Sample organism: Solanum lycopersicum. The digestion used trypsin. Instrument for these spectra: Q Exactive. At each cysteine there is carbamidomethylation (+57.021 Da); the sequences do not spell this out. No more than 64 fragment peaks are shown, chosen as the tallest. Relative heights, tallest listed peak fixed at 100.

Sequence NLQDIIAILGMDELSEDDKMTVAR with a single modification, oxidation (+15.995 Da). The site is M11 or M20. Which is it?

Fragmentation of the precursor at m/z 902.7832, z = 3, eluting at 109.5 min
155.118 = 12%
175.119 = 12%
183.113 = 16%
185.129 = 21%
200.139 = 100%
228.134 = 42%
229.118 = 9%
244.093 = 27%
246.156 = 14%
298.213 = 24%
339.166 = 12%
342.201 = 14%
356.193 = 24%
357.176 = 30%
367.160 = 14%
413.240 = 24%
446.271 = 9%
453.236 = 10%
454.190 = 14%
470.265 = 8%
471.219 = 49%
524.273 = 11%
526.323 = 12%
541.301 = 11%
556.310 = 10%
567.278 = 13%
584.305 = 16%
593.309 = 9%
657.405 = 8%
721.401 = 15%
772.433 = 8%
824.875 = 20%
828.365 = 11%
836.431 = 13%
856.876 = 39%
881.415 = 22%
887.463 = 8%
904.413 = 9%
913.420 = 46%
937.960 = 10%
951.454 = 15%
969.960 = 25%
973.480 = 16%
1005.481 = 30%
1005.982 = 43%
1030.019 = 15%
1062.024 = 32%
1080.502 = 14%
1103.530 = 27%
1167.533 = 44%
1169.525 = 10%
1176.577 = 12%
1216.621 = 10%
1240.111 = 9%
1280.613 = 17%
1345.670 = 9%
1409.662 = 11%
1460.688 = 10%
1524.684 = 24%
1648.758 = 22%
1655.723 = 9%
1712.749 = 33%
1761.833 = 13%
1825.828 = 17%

With the modification at M20, the peptide reads NLQDIIAILGMDELSEDDKM[+15.9949]TVAR. The fragment evidence, y10 at 1167.533, y11 at 1280.613 and y13 at 1524.684, agrees with M20 but not with M11.

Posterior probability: 99%
Fragment assignments: 175.119 [y1], 185.129 [IA internal], 200.139 [a2], 228.134 [b2], 229.118 [DI internal], 244.093 [QD internal], 246.156 [y2], 298.213 [IIA internal], 339.166 [b3-NH3], 342.201 [DII internal], 356.193 [b3], 357.176 [LQD internal], 413.240 [DIIA internal], 446.271 [y4], 454.190 [b4-NH3], 471.219 [b4], 556.310 [a5], 567.278 [b5-NH3], 584.305 [b5], 593.309 [y5], 657.405 [y6-CH4SO], 721.401 [y6], 772.433 [y7-CH4SO], 824.875 [y15-CH4SO^2], 828.365 [y14^2], 836.431 [y7], 856.876 [y15^2], 881.415 [y16-CH4SO^2], 887.463 [y8-CH4SO], 904.413 [y16-H2O^2], 913.420 [y16^2], 937.960 [y17-CH4SO^2], 951.454 [y8], 969.960 [y17^2], 973.480 [y18-CH4SO^2], 1005.481 [y18^2], 1005.982 [y18^2 M+1], 1030.019 [y19-CH4SO^2], 1062.024 [y19^2], 1080.502 [y9], 1103.530 [y10-CH4SO], 1167.533 [y10], 1216.621 [y11-CH4SO], 1240.111 [y22^2], 1280.613 [y11], 1409.662 [y12], 1460.688 [y13-CH4SO], 1524.684 [y13], 1648.758 [y15-CH4SO], 1655.723 [y14], 1712.749 [y15], 1761.833 [y16-CH4SO], 1825.828 [y16]